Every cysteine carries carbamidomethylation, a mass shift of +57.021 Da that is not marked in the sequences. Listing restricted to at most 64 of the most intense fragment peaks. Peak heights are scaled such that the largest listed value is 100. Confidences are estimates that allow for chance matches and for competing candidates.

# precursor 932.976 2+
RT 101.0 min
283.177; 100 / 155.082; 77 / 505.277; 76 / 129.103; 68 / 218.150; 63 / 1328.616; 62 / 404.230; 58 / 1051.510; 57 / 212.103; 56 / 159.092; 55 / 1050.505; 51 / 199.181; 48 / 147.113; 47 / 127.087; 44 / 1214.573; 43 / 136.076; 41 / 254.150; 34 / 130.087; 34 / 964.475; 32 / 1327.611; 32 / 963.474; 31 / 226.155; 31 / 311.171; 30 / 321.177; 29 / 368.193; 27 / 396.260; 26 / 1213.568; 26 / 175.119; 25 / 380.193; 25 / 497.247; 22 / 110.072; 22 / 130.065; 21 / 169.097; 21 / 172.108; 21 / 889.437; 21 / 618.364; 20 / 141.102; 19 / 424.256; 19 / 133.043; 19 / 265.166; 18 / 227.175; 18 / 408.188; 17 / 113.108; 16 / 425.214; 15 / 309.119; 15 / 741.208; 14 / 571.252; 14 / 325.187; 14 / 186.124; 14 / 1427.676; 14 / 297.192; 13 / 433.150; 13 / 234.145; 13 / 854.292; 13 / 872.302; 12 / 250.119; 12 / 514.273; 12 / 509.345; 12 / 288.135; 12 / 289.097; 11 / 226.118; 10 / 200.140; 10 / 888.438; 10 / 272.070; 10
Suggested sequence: LLGPGVNYSGCQITWAK with an M+1 precursor (confidence 0.65); else LLGPGVN(deam)YSGCQITWAK (confidence 0.25)
The extra dalton could be deamidation or an isotope peak.
Source protein: Signal transducer and activator of transcription 3 (Stat3, P42227); Precursor neutral mass: 1863.937 Da (M+1 peak)
Ion assignments, assuming the first:
mz,ion
129.10,y1-H2O
130.09,y1-NH3
133.04,immonium C(cam)
136.08,immonium Y
147.11,y1
159.09,immonium W
199.18,a2
200.14,y2-H2O
212.10,int(GPG)
218.15,y2
227.18,b2
254.15,int(PGV)
311.17,int(GPGV)
325.19,int(LGPG)
368.19,int(PGVN)
404.23,y3
433.15,int(SGCQ)
505.28,y4
618.36,y5
888.44,y7-H2O
889.44,y7-H2O M+1
963.47,y8
964.48,y8 M+1
1050.51,y9
1051.51,y9 M+1
1213.57,y10
1214.57,y10 M+1
1327.61,y11
1328.62,y11 M+1

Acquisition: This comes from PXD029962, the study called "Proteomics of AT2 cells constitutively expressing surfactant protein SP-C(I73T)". Sample origin: Mus musculus. Recorded for this sample: strain: C57BL/6J; material: isolated lung alveolar type 2 cells; genotype: wild type (WT/CreERT). Cleavage enzyme: trypsin. MS instrument: Q Exactive HF | fragmentation: HCD.